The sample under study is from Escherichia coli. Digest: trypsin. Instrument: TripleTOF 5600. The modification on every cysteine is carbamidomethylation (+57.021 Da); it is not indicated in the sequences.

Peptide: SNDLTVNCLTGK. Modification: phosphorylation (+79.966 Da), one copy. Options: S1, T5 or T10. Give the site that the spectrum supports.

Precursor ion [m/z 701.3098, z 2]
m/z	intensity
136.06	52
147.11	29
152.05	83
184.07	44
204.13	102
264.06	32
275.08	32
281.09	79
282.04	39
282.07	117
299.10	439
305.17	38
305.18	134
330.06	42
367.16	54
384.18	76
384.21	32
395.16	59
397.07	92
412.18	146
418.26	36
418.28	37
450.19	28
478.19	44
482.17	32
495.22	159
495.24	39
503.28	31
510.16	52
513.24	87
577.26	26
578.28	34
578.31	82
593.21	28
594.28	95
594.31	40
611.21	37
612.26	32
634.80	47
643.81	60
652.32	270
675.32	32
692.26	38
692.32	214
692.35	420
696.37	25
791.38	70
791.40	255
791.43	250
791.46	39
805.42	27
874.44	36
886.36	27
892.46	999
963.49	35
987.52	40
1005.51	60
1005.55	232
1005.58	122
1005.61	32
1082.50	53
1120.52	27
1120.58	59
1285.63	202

The observation of b3 at 397.07, y8 at 892.46 and y9 at 1005.55 is consistent with S1 and inconsistent with T5. Putting the modification on S1 matches y6 at 692.35, y7 at 791.40 and y8 at 892.46; putting it on T10 does not. So it is S1: S[Phospho]NDLTVNCLTGK.

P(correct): 0.99
Assigned peaks: 147.11 -> y1 | 184.07 -> b2-H3PO4 | 204.13 -> y2 | 282.04 -> b2 | 299.10 -> b3-H3PO4 | 305.18 -> y3 | 397.07 -> b3 | 412.18 -> b4-H3PO4 | 503.28 -> y9++ | 510.16 -> b4 | 513.24 -> b5-H3PO4 | 578.31 -> y5 | 593.21 -> b5-H2O | 611.21 -> b5 | 652.32 -> p-H3PO4++ | 675.32 -> y6-NH3 | 692.26 -> b6-H2O | 692.35 -> y6 | 791.40 -> y7 | 874.44 -> y8-H2O | 886.36 -> b8-H3PO4 | 892.46 -> y8 | 987.52 -> y9-H2O | 1005.55 -> y9 | 1120.58 -> y10